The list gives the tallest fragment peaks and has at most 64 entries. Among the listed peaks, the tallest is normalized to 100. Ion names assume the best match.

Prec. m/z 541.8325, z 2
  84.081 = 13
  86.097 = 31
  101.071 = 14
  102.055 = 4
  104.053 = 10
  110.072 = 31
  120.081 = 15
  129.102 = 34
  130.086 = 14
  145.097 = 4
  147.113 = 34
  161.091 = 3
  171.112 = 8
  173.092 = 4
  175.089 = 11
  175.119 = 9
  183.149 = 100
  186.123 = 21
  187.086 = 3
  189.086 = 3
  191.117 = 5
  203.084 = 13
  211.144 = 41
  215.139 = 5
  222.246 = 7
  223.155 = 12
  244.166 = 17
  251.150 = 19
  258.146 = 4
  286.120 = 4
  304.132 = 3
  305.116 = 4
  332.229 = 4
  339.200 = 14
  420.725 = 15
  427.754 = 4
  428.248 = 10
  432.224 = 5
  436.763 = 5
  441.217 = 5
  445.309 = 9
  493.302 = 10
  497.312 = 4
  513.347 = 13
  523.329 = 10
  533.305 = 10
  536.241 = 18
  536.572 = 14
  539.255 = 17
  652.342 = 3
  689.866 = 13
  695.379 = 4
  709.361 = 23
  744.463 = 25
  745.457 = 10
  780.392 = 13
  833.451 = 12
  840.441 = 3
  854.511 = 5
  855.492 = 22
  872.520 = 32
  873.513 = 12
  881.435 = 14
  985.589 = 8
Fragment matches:
ion	m/z
y(1) +K	147.11
y(3) +GK	332.23
y(4) +L	445.31
y(7) +GLE	744.46
y(8) +Q	872.52
y(8)^2+	436.76
y(9) +I	985.59
y(9)^2+	493.30
b(2) +PI	211.14
b(3) +Q	339.20
y(1)-H2O	129.10
y(1)-NH3	130.09
y(8)-H2O	854.51
y(8)-NH3	855.49
y(8)-H2O^2+	427.75
y(8)-NH3^2+	428.25
a(2)	183.15
internal GL	171.11
internal GK	186.12
imm K-NH3	84.08
imm L/I	86.10
imm Q	101.07
imm E	102.06
What it could be:
  PIQGLELGKK [0.99]
Mods: none
Molecular formula: C49H87N13O14
Precursor mass error: +0.8 ppm
Explained intensity: 53%
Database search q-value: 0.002
Organism: Psylliodes chrysocephalus
Order taken from the database: G4-E6, G8-K9

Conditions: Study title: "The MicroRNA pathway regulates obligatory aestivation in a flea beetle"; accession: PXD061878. Taxonomy: Psylliodes chrysocephalus. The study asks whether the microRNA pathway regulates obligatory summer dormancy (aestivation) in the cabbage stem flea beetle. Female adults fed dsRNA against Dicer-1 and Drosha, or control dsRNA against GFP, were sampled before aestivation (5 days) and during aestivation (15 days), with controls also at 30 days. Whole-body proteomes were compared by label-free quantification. Recorded for this sample: material: whole body, adult females (pool of 4). The peptides come from proteins digested with trypsin. The peptide ions were fragmented by HCD; the mass spectrometer was Q Exactive.